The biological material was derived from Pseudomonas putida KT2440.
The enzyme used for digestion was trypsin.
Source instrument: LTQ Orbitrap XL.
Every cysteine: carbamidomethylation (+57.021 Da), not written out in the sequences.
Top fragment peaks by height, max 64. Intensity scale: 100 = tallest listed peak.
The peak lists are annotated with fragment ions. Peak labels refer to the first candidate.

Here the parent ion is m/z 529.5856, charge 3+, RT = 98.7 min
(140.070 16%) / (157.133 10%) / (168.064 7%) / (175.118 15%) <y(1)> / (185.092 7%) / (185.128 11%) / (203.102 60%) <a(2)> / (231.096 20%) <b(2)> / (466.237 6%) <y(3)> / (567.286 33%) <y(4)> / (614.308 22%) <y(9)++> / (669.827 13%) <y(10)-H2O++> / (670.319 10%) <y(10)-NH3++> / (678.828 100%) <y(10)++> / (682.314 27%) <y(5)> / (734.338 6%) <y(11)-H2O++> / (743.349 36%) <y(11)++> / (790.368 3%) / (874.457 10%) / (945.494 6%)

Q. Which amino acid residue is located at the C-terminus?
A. That is arginine (R).

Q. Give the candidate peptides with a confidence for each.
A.
* TEEERFIDTYQR: secure